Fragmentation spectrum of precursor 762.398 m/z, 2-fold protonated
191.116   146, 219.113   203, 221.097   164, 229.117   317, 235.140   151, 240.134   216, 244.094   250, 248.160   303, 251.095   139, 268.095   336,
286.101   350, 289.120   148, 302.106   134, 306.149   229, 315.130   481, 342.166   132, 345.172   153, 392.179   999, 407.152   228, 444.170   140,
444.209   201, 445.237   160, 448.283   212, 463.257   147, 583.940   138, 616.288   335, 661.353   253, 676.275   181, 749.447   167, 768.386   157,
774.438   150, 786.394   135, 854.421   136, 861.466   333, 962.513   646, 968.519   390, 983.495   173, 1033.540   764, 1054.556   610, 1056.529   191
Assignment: LDYVATSINEAVTK
P(correct): 99%
Formula: C67H110N16O24; Monoisotopic mass: 1522.7879 Da; Matched intensity: 42%; Cleavages seen: 8 of 13; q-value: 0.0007; Protein match: Aspartate aminotransferase, cytoplasmic (Got1, P13221); Protein positions: 398-411; Specificity: one end was not made by the enzyme
Fragment ions:
191.116   146 <?>, 219.113   203 <?>, 221.097   164 <?>, 229.117   317 <b2>, 235.140   151 <?>, 240.134   216 <?>, 244.094   250 <?>, 248.160   303 <y2>, 251.095   139 <?>, 268.095   336 <?>,
286.101   350 <?>, 289.120   148 <?>, 302.106   134 <?>, 306.149   229 <?>, 315.130   481 <internal NEA>, 342.166   132 <?>, 345.172   153 <?>, 392.179   999 <b3>, 407.152   228 <?>, 444.170   140 <?>,
444.209   201 <internal SINE>, 445.237   160 <?>, 448.283   212 <?>, 463.257   147 <?>, 583.940   138 <?>, 616.288   335 <?>, 661.353   253 <y6>, 676.275   181 <?>, 749.447   167 <?>, 768.386   157 <?>,
774.438   150 <y7>, 786.394   135 <?>, 854.421   136 <?>, 861.466   333 <y8>, 962.513   646 <y9>, 968.519   390 <?>, 983.495   173 <?>, 1033.540   764 <y10>, 1054.556   610 <?>, 1056.529   191 <?>

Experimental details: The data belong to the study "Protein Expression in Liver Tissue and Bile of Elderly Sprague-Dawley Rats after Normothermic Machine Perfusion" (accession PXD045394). Organism of origin: Rattus norvegicus. Experimental condition: strain: Sprague-Dawley; material: liver tissue. Protease: trypsin. Measured on impact II.